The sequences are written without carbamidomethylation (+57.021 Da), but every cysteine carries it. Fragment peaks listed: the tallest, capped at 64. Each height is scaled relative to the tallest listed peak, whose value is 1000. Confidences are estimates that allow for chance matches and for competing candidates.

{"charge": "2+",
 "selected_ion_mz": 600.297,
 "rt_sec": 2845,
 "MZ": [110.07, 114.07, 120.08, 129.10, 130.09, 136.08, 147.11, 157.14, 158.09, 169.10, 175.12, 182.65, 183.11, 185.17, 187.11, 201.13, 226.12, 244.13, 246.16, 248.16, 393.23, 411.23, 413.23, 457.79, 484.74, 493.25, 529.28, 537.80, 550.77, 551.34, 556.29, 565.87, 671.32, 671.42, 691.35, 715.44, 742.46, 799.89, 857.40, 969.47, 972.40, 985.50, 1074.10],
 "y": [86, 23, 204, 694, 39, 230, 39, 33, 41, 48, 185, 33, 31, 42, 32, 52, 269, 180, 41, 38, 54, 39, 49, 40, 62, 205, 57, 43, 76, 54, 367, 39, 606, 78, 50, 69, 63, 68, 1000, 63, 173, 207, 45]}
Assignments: imm. F (120.08), imm. Y (136.08), y1-NH3 (158.09), y1 (175.12), a2 (187.11), int DK (244.13), y2 (246.16), y3 (393.23), y7-NH3(2+) (484.74), y7(2+) (493.25), b4 (529.28), y8(2+) (550.77), y4 (556.29), y5 (671.32), y6 (857.40), y7 (985.50)
Best hit: VDKWDYFAR
Probability: 0.99
Close rivals: nothing close
Modifications: none
Chemical formula: C57H78N14O15
Calculated monoisotopic mass: 1198.5771 Da
Bond coverage: 8 of 8
Source protein: Deoxynucleoside triphosphate triphosphohydrolase SAMHD1 (SAMHD1, Q9Y3Z3)
Precursor neutral mass: 1198.579 Da
Order not fixed by the main ion series: none

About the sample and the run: The sample derives from Homo sapiens. These are HCD spectra.